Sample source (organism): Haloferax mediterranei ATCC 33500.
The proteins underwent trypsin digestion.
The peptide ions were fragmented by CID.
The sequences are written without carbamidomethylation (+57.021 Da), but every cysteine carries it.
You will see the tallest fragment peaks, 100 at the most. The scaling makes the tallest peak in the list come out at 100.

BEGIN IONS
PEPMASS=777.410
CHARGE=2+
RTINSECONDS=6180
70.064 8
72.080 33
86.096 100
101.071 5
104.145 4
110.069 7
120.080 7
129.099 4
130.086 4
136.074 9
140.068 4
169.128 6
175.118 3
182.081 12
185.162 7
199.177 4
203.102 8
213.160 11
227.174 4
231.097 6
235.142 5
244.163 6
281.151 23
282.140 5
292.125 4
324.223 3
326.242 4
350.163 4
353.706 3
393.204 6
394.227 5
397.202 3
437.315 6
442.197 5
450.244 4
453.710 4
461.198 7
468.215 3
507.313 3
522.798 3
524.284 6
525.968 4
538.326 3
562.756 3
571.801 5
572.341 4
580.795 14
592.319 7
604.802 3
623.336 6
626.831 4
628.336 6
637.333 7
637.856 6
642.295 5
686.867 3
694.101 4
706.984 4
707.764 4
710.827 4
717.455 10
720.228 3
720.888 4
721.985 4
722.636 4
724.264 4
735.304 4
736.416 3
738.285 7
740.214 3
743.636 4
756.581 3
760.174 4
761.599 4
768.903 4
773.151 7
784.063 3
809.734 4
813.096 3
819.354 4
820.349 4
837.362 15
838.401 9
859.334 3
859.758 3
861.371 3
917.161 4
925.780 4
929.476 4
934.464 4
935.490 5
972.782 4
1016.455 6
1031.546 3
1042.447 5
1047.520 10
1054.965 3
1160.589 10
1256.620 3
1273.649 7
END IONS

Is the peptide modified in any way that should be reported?
No modification to report.

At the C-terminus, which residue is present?
Y (tyrosine).

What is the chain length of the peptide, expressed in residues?
It contains 13 residues.

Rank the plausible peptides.
TETQYDVPILIVY - 99%

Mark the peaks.
182.081: y1 | 281.151: y2 | 394.227: y3 | 507.313: y4 | 717.455: y6 | 231.097: b2 | 738.285: b6 | 837.362: b7 | 1047.520: b9 | 1160.589: b10 | 1273.649: b11 | 442.197: b4-H2O | 819.354: b7-H2O | 820.349: b7-NH3 | 1256.620: b11-NH3 | 203.102: a2 | 768.903: prec-NH3++ | 213.160: internal IV | 227.174: internal IL | 326.242: internal LIV | 437.315: internal PILI | 70.064: imm. P | 72.080: imm. V | 86.096: imm. L/I | 101.071: imm. Q | 136.074: imm. Y

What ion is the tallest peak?
Peak at m/z 86.096, assigned imm. L/I: the immonium ion of leucine or isoleucine.

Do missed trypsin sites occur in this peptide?
It has none.